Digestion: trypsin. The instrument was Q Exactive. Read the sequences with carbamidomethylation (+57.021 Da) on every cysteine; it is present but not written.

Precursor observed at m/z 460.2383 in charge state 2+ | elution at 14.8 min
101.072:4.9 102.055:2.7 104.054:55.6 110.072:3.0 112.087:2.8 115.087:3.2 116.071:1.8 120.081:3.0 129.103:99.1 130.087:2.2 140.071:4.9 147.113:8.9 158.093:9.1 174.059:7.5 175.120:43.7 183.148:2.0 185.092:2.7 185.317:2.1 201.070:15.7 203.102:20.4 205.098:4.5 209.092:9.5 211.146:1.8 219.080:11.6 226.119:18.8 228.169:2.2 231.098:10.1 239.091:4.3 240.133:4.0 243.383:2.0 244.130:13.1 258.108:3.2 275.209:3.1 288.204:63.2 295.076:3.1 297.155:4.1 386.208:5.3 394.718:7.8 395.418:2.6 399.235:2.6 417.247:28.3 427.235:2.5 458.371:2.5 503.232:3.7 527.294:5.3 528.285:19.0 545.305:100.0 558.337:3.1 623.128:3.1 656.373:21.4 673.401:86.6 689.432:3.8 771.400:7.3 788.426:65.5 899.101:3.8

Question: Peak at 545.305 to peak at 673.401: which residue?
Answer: Peak-to-peak difference 128.096; matches lysine (K), residue mass 128.095.

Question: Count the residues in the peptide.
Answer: Its length is 7 residues.

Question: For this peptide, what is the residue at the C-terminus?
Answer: Arginine (R)

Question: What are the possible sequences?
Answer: MDKQEIR - high, 99%

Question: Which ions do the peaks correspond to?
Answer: y1 at 175.120, y2 at 288.204, y3 at 417.247, y4 at 545.305, y5 at 673.401, y6 at 788.426, y6 2+ at 394.718, b4 at 503.232, y1-NH3 at 158.093, y3-H2O at 399.235, y4-H2O at 527.294, y4-NH3 at 528.285, y5-NH3 at 656.373, y6-NH3 at 771.400, y6-NH3 2+ at 386.208, a2 at 219.080, internal-DK at 244.130, internal-QE at 258.108, immonium Q at 101.072, immonium E at 102.055, immonium M at 104.054, immonium R-NH3 at 112.087

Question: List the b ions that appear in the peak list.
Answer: b4.

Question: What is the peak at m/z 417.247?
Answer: At m/z 417.247: y3, corresponding to the last 3 residues (EIR), charge 1+.

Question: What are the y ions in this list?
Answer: y1, y2, y3, y4, y5 and y6.

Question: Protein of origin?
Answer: Oligopeptide/dipeptide ABC transporter, ATP-binding protein domain (HMPREF9195_01269, A0AA87NT84, Treponema medium), residues 87 to 93.